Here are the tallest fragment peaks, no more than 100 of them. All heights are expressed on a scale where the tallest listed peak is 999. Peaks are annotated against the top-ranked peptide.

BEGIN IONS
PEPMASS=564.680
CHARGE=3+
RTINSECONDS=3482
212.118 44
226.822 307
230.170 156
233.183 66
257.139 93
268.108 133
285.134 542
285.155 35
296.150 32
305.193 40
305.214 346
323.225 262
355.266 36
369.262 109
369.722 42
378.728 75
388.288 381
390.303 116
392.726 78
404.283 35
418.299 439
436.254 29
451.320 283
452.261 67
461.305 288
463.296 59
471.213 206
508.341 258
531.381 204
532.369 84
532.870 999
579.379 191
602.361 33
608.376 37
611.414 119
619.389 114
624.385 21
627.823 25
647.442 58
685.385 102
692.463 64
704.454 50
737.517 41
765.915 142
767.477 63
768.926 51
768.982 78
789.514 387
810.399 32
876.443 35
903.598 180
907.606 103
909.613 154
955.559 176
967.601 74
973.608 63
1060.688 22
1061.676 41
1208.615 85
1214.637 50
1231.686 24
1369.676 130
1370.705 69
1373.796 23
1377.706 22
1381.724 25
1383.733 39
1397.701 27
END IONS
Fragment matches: y1 +K(+304.21) at 451.320, y2 +G at 508.341, y3 +A at 579.379, y4 +L at 692.463, y5 +P at 789.514, y6 2+ +K(+304.21) at 611.414, y7 2+ +W at 704.454, b2 +FH at 285.134, b3 +W at 471.213, b4 2+ +K(+304.21) at 452.261, a2 at 257.139, whole tag at 305.214
Plausible peptides:
#1 FHWK(+304.21)PLAGK(+304.21) (prob. 99%)
PTMs: a TMTpro tag on K4 and a TMTpro tag on K9 | Elemental formula: C70[13C]14H128N16[15N]4O16 | Monoisotopic mass: 1691.0168 Da | Share of listed intensity explained: 30% | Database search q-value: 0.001 | Order not fixed by the main ion series: F1-H2

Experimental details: Cleaved with trypsin. The experiment used Orbitrap Fusion Lumos as its mass spectrometer.